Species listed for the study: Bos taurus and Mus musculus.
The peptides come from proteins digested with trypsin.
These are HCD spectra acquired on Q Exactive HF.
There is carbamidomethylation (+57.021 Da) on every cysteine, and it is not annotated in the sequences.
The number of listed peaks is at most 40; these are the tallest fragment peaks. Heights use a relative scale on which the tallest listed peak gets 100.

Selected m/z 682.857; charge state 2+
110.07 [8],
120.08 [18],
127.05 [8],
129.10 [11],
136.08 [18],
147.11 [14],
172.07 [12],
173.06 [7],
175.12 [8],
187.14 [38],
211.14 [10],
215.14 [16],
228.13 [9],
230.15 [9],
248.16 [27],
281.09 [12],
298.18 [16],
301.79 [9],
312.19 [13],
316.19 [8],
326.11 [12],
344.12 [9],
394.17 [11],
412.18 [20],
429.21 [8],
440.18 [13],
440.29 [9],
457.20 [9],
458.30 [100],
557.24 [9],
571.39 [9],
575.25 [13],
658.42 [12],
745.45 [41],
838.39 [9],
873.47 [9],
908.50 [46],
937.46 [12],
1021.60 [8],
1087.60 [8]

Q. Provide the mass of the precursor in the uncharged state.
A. The value is 1363.699 Da, the product of (m/z − 1.00728) and 2.

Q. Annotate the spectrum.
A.
ion	m/z
y1-H2O	129.10
immonium Y	136.08
y1	147.11
int(GN)	172.07
b2	173.06
int(LT-CO)	187.14
int(LP)	211.14
int(LT)	215.14
int(NL)	228.13
y2-H2O	230.15
y2	248.16
int(SLP)	298.18
int(PLT)	312.19
b4-H2O	326.11
b4	344.12
a5	429.21
b5-NH3	440.18
y4-H2O	440.29
b5	457.20
y4	458.30
y5	571.39
y6	658.42
y7	745.45
y8	908.50
y9	1021.60

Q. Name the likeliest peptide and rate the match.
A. {"GDGNLYSSLPLTK": "near certain"}

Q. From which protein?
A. Tumor necrosis factor receptor superfamily member 16 (Ngfr, Q9Z0W1, Mus musculus), residues 334 to 346.